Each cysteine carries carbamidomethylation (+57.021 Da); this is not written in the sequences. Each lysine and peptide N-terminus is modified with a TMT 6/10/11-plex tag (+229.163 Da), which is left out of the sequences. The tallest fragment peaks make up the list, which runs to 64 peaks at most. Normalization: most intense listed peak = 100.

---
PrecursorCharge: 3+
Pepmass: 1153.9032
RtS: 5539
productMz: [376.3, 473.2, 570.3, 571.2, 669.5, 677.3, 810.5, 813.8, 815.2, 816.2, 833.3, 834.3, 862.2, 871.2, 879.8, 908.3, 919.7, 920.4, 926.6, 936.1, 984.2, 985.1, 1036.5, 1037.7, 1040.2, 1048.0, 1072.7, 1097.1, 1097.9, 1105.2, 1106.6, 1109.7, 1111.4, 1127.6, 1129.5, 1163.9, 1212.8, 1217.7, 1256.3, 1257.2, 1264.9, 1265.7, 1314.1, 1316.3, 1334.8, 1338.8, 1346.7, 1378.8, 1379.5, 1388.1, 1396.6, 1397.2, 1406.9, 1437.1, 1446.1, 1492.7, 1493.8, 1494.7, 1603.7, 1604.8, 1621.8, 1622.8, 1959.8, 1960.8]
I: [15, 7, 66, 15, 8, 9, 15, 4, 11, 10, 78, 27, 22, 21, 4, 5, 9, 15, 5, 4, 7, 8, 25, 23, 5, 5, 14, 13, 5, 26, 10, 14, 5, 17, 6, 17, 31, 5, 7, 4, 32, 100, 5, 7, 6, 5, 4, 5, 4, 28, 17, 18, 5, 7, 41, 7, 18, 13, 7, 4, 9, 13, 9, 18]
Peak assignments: [(833.3, "b6-H3PO4"), (570.3, "y3"), (1446.1, "b21^2+"), (1264.9, "y18^2+"), (1212.8, "b17^2+"), (834.3, "b6-H3PO4 M+1"), (1036.5, "y7"), (862.2, "b11^2+"), (871.2, "b12-H3PO4^2+"), (1493.8, "b23-H3PO4^2+"), (1163.9, "b17-H3PO4^2+"), (1396.6, "b21-H3PO4^2+ or b20^2+"), (376.3, "y1"), (920.4, "b12^2+"), (571.2, "y3 M+1"), (1621.8, "y12"), (677.3, "b4"), (669.5, "y4"), (1603.7, "y12-H2O"), (1492.7, "y11"), (1256.3, "y18-H2O^2+"), (1378.8, "y10-NH3"), (813.8, "b11-H3PO4^2+"), (1604.8, "y12-H2O M+1")]
Putative peptide: ENGFSS(+79.97)PPQIKDEPEDDGYFVPPK, 80%; else ENGFS(+79.97)SPPQIKDEPEDDGYFVPPK, 20%
The fragments leave the site open.

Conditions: Species of origin: Homo sapiens. Nuclear/cytosolic fractionation; LysC/trypsin digestion, TMT labelling and pooling, Fe-NTA phosphopeptide enrichment, high-pH reversed-phase fractionation (6 fractions); nanoLC on Accucore150 C18, Orbitrap Fusion Lumos, SPS-MS3 TMT. Sample details: strain: HEK293T; material: cells; extract: phosphopeptide enrichment (Fe-NTA); fraction: 5. Digest: trypsin. The spectra come from Orbitrap Fusion Lumos, and fragmentation was by CID. The fragment scans are low resolution (about ±0.5 m/z).